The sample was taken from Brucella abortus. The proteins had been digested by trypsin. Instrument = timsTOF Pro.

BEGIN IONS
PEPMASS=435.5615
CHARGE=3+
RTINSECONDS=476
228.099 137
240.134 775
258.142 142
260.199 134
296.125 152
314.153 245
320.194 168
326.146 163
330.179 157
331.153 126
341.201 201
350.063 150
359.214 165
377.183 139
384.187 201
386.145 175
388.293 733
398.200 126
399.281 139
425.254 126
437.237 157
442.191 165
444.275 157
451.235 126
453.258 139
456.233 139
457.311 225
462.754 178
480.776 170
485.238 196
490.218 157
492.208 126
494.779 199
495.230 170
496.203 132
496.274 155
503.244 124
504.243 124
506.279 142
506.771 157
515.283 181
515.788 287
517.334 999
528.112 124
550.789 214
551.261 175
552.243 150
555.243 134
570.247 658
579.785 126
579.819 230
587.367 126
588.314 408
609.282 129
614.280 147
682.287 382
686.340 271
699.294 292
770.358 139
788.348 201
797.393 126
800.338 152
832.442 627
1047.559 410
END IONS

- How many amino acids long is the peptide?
  The peptide is 12 residues long.

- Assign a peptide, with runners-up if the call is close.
  1. EGASKDEAEKIK 99%

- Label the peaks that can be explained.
    260.20 y(2)
  359.21 y(6)++
  388.29 y(3)
  480.78 y(8)++
  515.28 y(9)-H2O++
  517.33 y(4)
  570.25 b(6)-H2O
  579.79 b(11)++
  588.31 y(11)++
  699.29 b(7)-H2O
  788.35 b(8)
  832.44 y(7)
  1047.56 y(9)

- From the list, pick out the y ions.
  y2, y3, y4, y6, y7, y8, y9 and y11.

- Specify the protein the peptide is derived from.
  Large ribosomal subunit protein bL12 (rplL, P0A470), residues 100 to 111.

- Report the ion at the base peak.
  The ion at m/z 517.334 is y(4), corresponding to the last 4 residues (EKIK), charge 1+.

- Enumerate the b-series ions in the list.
  b8 and b11.